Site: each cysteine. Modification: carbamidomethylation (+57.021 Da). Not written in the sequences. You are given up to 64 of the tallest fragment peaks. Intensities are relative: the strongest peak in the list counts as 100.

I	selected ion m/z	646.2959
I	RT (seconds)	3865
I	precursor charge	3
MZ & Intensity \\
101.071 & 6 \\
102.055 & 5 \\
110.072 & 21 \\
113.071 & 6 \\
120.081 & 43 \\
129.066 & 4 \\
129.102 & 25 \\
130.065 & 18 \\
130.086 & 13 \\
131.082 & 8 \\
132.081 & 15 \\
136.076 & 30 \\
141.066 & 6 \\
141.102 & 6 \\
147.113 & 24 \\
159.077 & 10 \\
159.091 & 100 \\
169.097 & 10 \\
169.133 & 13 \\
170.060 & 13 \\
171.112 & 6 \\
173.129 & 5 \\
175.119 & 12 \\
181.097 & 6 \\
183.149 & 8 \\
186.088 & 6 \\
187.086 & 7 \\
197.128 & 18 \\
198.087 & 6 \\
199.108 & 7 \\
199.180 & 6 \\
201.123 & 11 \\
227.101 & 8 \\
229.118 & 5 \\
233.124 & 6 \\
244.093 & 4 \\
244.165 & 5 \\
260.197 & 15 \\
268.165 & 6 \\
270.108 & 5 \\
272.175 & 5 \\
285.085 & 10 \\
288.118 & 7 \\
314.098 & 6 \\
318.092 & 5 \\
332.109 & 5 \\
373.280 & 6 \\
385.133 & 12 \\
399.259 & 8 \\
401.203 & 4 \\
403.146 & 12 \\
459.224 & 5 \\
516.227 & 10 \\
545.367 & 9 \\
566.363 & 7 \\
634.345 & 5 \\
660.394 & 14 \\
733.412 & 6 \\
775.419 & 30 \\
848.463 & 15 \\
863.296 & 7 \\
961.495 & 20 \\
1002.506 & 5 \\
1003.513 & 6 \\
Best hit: GTGQSDDSDIWDDTALIK
Est. probability: 99%
Not ruled out: none found
PTMs: none
Formula: C81H125N21O34
Precursor error: -2.0 ppm
Share of listed intensity explained: 47%
Order taken from the database: G1-T2, G3-D9, T14-A15
Labelled peaks:
159.091 → Imm-W
775.419 → y7
129.102 → y1-H2O
147.113 → y1
961.495 → y8
260.197 → y2
660.394 → y6
130.086 → y1-NH3
403.146 → internal DDTA
159.077 → b2
545.367 → y5
399.259 → internal TALI
131.082 → a2
863.296 → b9
288.118 → internal DTA
373.280 → y3
314.098 → internal DDT-H2O
101.071 → Imm-Q
198.087 → b3-H2O
141.066 → b2-H2O
270.108 → internal DTA-H2O
318.092 → internal SDD
332.109 → internal DDT
401.203 → internal DTAL

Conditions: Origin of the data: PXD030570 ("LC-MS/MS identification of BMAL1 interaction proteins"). The origin of the sample is Homo sapiens. Pull-down proteins separated by gel; bands excised and in-gel digested; nanoLC (Easy nLC 1000) coupled to Q Exactive, data-dependent acquisition, MS1 resolution 70,000, m/z 300–1600. Digestion of the proteins employed trypsin. Instrument: Q Exactive (fragmentation by HCD).